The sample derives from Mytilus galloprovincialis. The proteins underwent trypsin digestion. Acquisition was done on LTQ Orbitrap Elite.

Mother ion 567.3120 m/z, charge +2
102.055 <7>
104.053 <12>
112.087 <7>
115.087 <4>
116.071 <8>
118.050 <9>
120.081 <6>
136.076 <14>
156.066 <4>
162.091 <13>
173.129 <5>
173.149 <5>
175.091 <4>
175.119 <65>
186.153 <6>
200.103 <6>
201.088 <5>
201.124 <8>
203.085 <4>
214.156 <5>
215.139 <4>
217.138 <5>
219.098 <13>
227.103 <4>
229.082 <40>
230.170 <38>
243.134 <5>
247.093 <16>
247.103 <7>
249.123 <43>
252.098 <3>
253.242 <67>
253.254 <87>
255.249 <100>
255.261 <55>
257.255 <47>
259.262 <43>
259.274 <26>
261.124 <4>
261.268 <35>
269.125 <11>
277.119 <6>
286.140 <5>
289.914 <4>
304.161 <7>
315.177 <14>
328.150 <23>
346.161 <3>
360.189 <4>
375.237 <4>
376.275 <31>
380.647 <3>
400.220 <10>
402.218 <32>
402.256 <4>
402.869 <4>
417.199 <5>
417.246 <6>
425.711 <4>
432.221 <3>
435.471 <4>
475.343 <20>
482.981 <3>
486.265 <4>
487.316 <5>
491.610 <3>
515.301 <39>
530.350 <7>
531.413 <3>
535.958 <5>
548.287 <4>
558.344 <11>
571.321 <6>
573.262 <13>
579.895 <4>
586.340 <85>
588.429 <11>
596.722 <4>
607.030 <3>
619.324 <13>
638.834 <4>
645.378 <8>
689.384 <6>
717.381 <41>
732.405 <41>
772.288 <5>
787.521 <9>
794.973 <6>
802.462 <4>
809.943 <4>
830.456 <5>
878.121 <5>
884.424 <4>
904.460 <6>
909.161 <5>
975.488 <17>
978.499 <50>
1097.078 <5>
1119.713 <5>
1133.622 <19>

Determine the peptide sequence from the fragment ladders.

The precursor has m/z 567.3120 and charge 2+, which gives a neutral mass of 1132.609 Da.

y ions read from the C-terminal end; the starting point is water plus a proton (19.018):
y1 175.119: +156.101 = R
y2 304.161: +129.042 = E
y3 417.246: +113.085 = L/I
y4 548.287: +131.041 = M
y5 619.324: +71.037 = A
y6 732.405: +113.081 = L/I
From: last y ion; to: whole peptide (MH+); difference: 401.21 = a gap that may be D + G, after taking off the terminal +229.16 (this step gives no order)

b series, N-terminal end first, starting from the mass of a proton (1.007):
b2 402.218: +401.211 = a gap that may be D + G, after taking off the terminal +229.16 (this step gives no order)
b3 515.301: +113.083 = L/I
b4 586.340: +71.039 = A
b5 717.381: +131.041 = M
b6 830.456: +113.075 = L/I
The last b ion falls 285.15 short of MH+ minus water, which corresponds to a gap that may be E + R, or V + W (this step gives no order)

These steps get as far as {401.211}LAMLER, leaving the gaps open. Mass does not tell L from I, so L stands for either.

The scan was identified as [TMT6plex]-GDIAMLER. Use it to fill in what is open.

[TMT6plex]-GD weighs 401.211, for the gap of 401.211.
Total: 1132.611 Da calculated, 1132.609 Da from the precursor.

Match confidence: secure
What each peak is:
* 586.340 = b4
* 175.119 = y1
* 732.405 = y6
* 717.381 = b5
* 515.301 = b3
* 230.170 = whole tag
* 402.218 = b2
* 1133.622 = precursor
* 619.324 = y5
* 104.053 = imm. M
* 558.344 = a4
* 400.220 = y3-NH3
* 112.087 = imm. R-NH3
* 304.161 = y2
* 102.055 = imm. E
* 689.384 = a5
* 417.246 = y3
* 830.456 = b6
* 548.287 = y4